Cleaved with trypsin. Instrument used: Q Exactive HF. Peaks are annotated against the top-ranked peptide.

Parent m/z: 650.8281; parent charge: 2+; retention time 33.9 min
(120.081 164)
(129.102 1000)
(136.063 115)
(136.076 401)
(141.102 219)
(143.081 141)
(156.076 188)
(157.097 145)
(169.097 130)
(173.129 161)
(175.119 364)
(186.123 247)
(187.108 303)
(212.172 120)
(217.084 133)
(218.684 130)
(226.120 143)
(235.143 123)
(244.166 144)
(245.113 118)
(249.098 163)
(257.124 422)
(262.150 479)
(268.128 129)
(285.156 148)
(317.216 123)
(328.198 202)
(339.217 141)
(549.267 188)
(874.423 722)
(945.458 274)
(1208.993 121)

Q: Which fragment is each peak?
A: 143.081 (b_2) | 175.119 (y_1) | 257.124 (b_3) | 262.150 (y_2) | 285.156 (int ANV) | 549.267 (y_5) | 874.423 (y_8) | 945.458 (y_9)

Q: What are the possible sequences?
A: {"AANVAPLDTADSR": "very strong"}

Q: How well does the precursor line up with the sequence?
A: Theoretical m/z 650.8282; mass error -0.2 ppm.

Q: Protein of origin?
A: alpha,alpha-trehalase (CNMCM8927_008743, A0AAN5YV53, Aspergillus lentulus), residues 815 to 827; the same sequence is also encoded elsewhere (other genes: 2).